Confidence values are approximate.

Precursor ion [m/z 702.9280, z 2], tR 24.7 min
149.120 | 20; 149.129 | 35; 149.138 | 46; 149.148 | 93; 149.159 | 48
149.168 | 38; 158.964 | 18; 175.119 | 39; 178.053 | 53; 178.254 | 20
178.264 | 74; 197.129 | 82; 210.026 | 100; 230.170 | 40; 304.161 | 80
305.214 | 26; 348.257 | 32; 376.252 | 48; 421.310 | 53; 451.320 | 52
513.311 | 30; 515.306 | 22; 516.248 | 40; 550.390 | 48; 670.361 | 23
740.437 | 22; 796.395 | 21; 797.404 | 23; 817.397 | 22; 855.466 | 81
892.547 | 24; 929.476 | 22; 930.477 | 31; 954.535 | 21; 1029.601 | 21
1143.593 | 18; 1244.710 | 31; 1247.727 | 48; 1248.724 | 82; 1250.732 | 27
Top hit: (+304.21)-AHGGIDVK(+304.21) - 99%
Modifications: a TMTpro tag on the N-terminus and a TMTpro tag on K8 | Calculated monoisotopic mass: 1403.8382 Da | Precursor error: +2.3 ppm | Intensity explained: 26% | Bonds covered: 5 of 7 | From protein: Putative phospholipase B-like 2 (Plbd2, Q3TCN2) | Residues: 532-539 | Organism: Mus musculus | Measured neutral mass: 1403.841 Da | Order taken from the database: G3-I5
Peak assignments:
mz,ion
855.466,b6
451.320,y1
376.252,b1
550.390,y2
348.257,a1
513.311,b2
305.214,cleaved tag
892.547,y6
740.437,b5
515.306,y7++
954.535,b7
1029.601,y7

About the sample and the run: The material is from Mus musculus. Cleaved with trypsin. The spectra come from Orbitrap Fusion Lumos, and fragmentation was by HCD.